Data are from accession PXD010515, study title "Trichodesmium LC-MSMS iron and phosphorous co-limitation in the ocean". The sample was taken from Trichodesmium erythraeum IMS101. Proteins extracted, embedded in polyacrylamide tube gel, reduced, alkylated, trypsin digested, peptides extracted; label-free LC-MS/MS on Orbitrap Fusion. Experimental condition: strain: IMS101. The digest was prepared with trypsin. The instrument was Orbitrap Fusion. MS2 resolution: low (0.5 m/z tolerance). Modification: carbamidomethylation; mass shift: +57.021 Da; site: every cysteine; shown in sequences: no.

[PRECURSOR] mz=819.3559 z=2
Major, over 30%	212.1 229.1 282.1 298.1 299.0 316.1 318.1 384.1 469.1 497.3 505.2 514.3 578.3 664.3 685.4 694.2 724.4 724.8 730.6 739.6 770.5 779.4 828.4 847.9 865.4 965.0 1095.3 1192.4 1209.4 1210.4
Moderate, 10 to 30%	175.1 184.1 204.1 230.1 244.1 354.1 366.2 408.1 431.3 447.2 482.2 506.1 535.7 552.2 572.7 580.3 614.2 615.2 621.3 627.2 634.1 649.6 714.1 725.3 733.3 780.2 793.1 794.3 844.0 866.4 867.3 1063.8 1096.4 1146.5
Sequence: NNSIDGGDGDDFINGK
Chance of being right: 0.99
Chemical formula: C66H100N20O29; Monoisotopic mass: 1636.6965 Da; Precursor error: +0.5 ppm; Intensity explained: 24%; Species: Trichodesmium erythraeum; Observed mass: 1636.697 Da; Order taken from the database: D5-D8, G9-D11, G15-K16
Ions assigned: 298.1: b3-H2O | 229.1: b2 | 1209.4: y12 | 865.4: y8 | 1210.4: y12 13C | 578.3: y5 | 316.1: b3 | 318.1: y3 | 866.4: y8 13C | 431.3: y4 | 204.1: y2